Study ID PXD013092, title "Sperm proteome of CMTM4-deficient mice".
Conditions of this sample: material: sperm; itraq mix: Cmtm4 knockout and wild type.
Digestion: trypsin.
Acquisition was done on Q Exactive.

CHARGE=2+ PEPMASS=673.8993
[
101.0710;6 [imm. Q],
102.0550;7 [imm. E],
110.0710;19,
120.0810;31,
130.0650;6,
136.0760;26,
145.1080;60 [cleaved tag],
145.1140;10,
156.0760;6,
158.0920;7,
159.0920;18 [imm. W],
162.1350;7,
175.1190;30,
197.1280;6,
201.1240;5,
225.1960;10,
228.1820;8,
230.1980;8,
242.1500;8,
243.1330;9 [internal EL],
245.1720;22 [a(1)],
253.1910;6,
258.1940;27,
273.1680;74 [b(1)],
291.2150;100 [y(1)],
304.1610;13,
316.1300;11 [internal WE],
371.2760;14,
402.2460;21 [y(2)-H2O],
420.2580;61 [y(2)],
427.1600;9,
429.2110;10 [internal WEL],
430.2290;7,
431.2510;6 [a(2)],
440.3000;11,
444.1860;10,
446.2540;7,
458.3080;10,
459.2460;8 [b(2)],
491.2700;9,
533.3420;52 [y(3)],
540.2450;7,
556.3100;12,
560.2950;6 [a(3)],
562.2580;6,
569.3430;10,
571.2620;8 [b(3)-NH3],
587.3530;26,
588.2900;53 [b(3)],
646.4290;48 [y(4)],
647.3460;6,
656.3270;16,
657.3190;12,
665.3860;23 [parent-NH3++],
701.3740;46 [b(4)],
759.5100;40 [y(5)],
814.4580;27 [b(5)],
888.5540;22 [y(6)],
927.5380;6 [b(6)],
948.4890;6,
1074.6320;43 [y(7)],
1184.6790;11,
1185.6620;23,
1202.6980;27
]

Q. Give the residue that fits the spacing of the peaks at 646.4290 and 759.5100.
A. For a gap of 113.0810, the match is leucine or isoleucine (L/I), with residue mass 113.0841.

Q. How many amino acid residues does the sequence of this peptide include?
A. A total of 8 residues.

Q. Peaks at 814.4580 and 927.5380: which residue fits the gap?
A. Measured gap 113.0800 versus residue mass 113.0841: a match to leucine or isoleucine (L/I).

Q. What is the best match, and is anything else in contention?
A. (itraq4)-QWELLLEK(itraq4)
Reliability: 0.99

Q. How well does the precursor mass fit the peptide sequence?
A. The m/z calculates to 673.8997, so the error is -0.6 ppm.

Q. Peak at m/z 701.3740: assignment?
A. The peak at m/z 701.3740 is b(4): the first 4 residues (QWEL), charge 1+.

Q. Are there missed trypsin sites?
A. None.

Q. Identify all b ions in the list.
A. b1, b2, b3, b4, b5 and b6.